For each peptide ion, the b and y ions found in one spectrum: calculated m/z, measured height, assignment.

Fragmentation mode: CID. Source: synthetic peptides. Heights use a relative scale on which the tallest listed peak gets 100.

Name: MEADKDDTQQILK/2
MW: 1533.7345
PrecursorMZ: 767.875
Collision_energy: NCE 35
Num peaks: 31
260.197 7 y2
261.090 12 b2
332.127 7 b3
365.727 2 y6^2
373.281 10 y3
447.154 22 b4
453.679 3 b8^2
501.340 9 y4
517.708 3 b9^2
544.801 28 y9^2
575.249 9 b5
581.738 12 b10^2
602.314 16 y10^2
629.398 26 y5
637.833 100 y11^2
690.276 20 b6
694.822 10 b12^2
702.354 19 y12^2
730.446 50 y6
805.303 26 b7
845.473 34 y7
906.351 6 b8
960.500 82 y8
1034.410 9 b9
1088.595 37 y9
1162.468 13 b10
1203.622 17 y10
1274.659 14 y11
1275.552 30 b11
1388.636 22 b12
1403.701 2 y12

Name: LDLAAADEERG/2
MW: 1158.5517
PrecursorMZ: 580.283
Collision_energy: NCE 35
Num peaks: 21
229.118 10 b2
232.140 4 y2
342.202 21 b3
361.183 8 y3
409.686 2 y8^2
413.239 26 b4
466.228 37 y9^2
484.277 36 b5
490.226 13 y4
523.741 13 y10^2
542.767 34 b10^2
555.314 30 b6
605.253 45 y5
670.341 8 b7
676.290 81 y6
747.327 100 y7
799.383 6 b8
818.364 44 y8
928.426 6 b9
931.448 21 y9
1046.475 3 y10

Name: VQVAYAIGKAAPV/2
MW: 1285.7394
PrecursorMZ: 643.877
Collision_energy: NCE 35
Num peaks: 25
215.139 29 y2
228.134 2 b2
286.176 3 y3
327.203 3 b3
328.211 1 y7^2
357.213 1 y4
398.240 3 b4
485.308 6 y5
501.293 2 b10^2
536.811 3 b11^2
542.330 16 y6
561.303 5 b5
585.338 15 b12^2
594.343 3 y12^2
632.340 4 b6
655.414 5 y7
726.451 7 y8
745.424 11 b7
802.446 4 b8
889.514 5 y9
930.541 3 b9
960.551 4 y10
1001.578 6 b10
1059.620 5 y11
1072.615 100 b11

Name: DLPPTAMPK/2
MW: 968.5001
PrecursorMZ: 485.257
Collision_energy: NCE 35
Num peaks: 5
229.118 6 b2
371.202 100 y7^2
644.344 3 y6
726.349 1 b7
741.396 45 y7